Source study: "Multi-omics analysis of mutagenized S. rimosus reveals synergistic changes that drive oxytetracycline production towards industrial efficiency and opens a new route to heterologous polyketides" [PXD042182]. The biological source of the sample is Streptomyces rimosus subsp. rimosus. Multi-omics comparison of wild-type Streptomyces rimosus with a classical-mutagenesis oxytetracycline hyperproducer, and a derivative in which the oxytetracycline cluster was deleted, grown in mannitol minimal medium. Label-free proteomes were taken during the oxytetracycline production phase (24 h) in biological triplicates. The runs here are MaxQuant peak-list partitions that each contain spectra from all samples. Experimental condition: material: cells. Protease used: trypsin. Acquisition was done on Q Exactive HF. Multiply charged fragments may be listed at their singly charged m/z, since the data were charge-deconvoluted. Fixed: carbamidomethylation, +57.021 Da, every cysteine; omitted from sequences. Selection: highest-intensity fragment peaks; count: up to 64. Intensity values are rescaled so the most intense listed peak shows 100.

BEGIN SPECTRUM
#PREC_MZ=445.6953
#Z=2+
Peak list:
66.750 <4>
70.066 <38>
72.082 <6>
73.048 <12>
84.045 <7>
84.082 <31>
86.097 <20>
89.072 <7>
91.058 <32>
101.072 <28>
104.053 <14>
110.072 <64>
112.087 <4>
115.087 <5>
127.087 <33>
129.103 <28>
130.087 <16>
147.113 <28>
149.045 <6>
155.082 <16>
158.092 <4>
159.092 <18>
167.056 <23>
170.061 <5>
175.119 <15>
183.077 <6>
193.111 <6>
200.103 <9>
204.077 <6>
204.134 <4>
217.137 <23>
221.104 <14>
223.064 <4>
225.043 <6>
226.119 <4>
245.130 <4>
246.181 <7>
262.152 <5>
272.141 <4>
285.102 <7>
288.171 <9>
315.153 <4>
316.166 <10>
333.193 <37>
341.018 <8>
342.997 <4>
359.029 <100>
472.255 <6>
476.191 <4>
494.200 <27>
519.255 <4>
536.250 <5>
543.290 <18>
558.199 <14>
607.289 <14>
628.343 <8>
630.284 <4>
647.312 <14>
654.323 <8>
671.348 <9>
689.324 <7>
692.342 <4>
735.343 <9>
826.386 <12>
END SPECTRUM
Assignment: HM[+15.9949]GTDWK (fairly high, 95%)
Modified residues: oxidation on M2
Calculated monoisotopic mass: 889.3752 Da
Mass error: +0.9 ppm
Cleavages seen: 3 of 6
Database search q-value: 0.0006
From protein: Chaperone protein DnaK (dnaK1, A0ABY3Z805)
Organism: Streptomyces rimosus
Precursor neutral mass: 889.376 Da
Order not shown by the fragments: H1-M2, G3-D5
What each peak is:
m/z 147.11: y1
m/z 333.19: y2
m/z 285.10: b2
m/z 558.20: b5
m/z 129.10: y1-18
m/z 130.09: y1-17
m/z 316.17: y2-17
m/z 689.32: y6-64
m/z 221.10: b2-64
m/z 494.20: b5-64
m/z 84.08: imm K-17
m/z 104.05: imm M
m/z 110.07: imm H
m/z 159.09: imm W